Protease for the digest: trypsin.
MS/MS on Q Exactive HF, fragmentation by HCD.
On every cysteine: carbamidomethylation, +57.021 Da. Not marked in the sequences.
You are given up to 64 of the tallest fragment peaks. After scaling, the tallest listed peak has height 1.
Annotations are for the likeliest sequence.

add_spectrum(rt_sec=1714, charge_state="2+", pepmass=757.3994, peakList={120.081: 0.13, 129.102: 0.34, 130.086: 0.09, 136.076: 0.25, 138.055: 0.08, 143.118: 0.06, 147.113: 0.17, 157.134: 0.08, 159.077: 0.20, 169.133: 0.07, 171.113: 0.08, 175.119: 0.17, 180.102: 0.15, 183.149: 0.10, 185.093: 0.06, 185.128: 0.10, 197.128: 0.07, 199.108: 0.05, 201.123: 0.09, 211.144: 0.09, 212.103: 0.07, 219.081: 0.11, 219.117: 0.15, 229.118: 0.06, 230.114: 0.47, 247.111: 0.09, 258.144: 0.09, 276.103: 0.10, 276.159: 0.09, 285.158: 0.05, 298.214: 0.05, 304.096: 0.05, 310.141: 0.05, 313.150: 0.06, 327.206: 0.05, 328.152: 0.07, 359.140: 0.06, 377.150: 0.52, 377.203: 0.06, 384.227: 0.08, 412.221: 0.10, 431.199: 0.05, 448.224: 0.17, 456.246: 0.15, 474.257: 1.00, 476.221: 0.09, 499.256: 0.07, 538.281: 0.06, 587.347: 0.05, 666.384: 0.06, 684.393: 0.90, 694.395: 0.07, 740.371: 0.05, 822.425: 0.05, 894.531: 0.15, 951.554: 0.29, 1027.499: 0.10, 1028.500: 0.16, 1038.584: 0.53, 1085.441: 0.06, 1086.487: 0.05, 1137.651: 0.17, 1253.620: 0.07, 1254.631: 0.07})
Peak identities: y1 +K 147.113 | y2 +E 276.159 | y3 +T 377.203 | y4 +P 474.257 | y6 +PL 684.393 | y8 +PI 894.531 | y9 +G 951.554 | y10 +S 1038.584 | y11 +V 1137.651 | b2 +TG 159.077 | b3 +A 230.114 | b4 +M[+15.9949] 377.150 | b5 +V 476.221 | y1-H2O 129.102 | y1-NH3 130.086 | y2-H2O 258.144 | y4-H2O 456.246 | y6-H2O 666.384 | b3-H2O 212.103 | b4-CH4SO 313.150 | b4-H2O 359.140 | b5-CH4SO 412.221 | b6-CH4SO 499.256 | a5 448.224 | internal-PT-CO 171.113 | internal-PI-CO 183.149 | internal-PT 199.108 | internal-PI 211.144 | internal-AM[+15.9949] 219.081 | internal-M[+15.9949]V-CO 219.117 | internal-M[+15.9949]V 247.111 | internal-GAM[+15.9949] 276.103 | internal-PTE-H2O 310.141 | internal-PTE 328.152
Candidate peptides:
#1 TGAM[+15.9949]VSGPIPLPTEK - confident
Modifications: oxidation on M4
Calculated monoisotopic mass: 1512.7858 Da
Error: -1.0 ppm
Share of listed intensity explained: 73%
Bonds covered: 11 of 14
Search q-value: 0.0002
Precursor neutral mass: 1512.784 Da